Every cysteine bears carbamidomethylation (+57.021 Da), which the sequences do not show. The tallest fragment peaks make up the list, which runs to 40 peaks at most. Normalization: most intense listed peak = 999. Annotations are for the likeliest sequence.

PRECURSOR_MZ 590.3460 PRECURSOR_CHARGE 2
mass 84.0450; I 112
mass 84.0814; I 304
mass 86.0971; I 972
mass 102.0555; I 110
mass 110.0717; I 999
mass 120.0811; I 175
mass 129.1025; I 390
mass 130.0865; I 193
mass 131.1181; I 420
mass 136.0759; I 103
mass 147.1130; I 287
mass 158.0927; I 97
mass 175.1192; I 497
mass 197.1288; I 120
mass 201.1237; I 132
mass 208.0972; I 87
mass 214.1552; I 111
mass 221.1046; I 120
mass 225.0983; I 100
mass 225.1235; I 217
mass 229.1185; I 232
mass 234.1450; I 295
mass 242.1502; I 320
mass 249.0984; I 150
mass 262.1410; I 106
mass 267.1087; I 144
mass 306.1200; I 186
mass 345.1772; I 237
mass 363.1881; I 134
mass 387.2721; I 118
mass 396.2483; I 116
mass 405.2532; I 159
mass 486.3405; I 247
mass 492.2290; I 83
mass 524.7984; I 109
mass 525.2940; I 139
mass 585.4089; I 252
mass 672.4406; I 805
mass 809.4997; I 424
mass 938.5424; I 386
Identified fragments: y1+ at 175.1192; y3+ at 387.2721; y4+ at 486.3405; y5+ at 585.4089; y6+ at 672.4406; y7+ at 809.4997; y7++ at 405.2532; y8+ at 938.5424; b2+ at 242.1502; y1-NH3+ at 158.0927; y7-H2O++ at 396.2483; y9-H2O++ at 524.7984; y9-NH3++ at 525.2940; b2-NH3+ at 225.1235; a2+ at 214.1552; HS internal at 225.0983; EH-H2O internal at 249.0984; EH internal at 267.1087; immonium E-H2O at 84.0450; immonium L/I at 86.0971; immonium E at 102.0555; immonium H at 110.0717
Candidate: LQEHSVVLVR [firm, 99%]
Intensity explained: 65%
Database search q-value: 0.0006
Cleavage: one end was not made by the enzyme

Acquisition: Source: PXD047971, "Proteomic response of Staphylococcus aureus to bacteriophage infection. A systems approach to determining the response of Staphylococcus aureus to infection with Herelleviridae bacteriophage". The sample comes from Staphylococcus aureus. Recorded for this sample: strain: SA191REV (sequence type 239); material: cells; medium: LB. Digest: trypsin. What were the spectra measured on? Q Exactive HF.